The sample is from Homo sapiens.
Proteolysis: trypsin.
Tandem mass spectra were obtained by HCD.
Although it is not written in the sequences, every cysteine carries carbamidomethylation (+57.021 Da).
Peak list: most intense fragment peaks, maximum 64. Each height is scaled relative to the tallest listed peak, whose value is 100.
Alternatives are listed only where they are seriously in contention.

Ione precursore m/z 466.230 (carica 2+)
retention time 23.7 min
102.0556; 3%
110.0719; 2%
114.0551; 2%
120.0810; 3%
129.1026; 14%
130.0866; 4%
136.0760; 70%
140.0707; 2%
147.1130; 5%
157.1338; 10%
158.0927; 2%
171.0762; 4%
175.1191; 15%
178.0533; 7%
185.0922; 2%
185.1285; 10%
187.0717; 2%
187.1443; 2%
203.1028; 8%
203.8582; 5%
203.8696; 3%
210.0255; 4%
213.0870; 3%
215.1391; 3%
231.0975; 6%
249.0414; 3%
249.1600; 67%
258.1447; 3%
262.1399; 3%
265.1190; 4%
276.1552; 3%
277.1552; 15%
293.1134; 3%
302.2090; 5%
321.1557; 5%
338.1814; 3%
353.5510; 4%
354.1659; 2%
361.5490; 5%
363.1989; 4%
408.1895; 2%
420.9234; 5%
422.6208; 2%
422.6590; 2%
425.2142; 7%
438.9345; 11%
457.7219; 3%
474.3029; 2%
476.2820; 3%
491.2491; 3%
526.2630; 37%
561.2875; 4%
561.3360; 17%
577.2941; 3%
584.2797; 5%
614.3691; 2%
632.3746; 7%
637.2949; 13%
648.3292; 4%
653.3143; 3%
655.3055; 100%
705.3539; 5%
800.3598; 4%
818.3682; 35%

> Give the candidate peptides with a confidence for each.
LYETSYR, probability 99%

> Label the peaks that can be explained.
102.0556 immonium E, 136.0760 immonium Y, 158.0927 y1-NH3, 175.1191 y1, 203.1028 int. ET-CO, 213.0870 int. ET-H2O, 231.0975 int. ET, 249.1600 a2, 265.1190 int. YE-CO, 277.1552 b2, 293.1134 int. YE, 321.1557 y2-NH3, 338.1814 y2, 408.1895 y3-NH3, 425.2142 y3, 526.2630 y4, 637.2949 y5-H2O, 655.3055 y5, 800.3598 y6-H2O, 818.3682 y6

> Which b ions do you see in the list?
b2.

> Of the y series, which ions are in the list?
y1, y2, y3, y4, y5 and y6.

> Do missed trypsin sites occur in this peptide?
None present.

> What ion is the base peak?
The peak at m/z 655.3055 is y5: the last 5 residues (ETSYR), charge 1+.